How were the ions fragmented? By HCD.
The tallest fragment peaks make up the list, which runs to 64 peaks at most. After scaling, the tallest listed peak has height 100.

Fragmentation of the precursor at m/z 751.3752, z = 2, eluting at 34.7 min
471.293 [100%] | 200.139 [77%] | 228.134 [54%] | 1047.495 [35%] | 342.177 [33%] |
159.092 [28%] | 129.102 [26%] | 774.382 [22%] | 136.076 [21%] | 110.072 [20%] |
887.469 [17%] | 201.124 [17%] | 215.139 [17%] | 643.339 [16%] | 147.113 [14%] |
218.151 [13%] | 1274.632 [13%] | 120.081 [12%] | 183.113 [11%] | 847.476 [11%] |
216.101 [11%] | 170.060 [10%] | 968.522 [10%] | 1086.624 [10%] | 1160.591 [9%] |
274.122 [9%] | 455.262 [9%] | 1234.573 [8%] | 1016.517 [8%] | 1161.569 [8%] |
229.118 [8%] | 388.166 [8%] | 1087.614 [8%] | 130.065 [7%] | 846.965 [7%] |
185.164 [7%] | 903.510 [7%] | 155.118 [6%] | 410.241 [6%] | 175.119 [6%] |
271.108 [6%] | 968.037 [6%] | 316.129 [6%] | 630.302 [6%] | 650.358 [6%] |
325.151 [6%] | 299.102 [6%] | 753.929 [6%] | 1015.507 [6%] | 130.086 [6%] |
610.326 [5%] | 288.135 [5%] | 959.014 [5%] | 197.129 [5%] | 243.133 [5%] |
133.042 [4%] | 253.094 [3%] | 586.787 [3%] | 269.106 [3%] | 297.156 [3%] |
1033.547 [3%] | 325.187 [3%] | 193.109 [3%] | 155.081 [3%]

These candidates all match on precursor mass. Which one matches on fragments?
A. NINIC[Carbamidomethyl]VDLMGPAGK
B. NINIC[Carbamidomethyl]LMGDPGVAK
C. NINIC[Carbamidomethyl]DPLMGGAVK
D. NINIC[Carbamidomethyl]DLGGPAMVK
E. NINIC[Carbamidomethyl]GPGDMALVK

The peptide is NINIC[Carbamidomethyl]LMGDPGVAK (B). The b and y ion matches total 8 for A, 12 for B, 8 for C, 8 for D and 8 for E.

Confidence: 99%
Labelled peaks: 129.102 is y1-H2O, 130.086 is y1-NH3, 133.042 is immonium C(cam), 147.113 is y1, 155.081 is internal-PG, 200.139 is a2, 201.124 is y2-NH3, 218.151 is y2, 228.134 is b2, 274.122 is internal-IC[Carbamidomethyl], 325.151 is b3-NH3, 325.187 is internal-PGVA, 342.177 is b3, 388.166 is internal-NIC[Carbamidomethyl], 455.262 is b4, 471.293 is y5, 643.339 is y7, 774.382 is y8, 887.469 is y9, 1047.495 is y10, 1160.591 is y11, 1274.632 is y12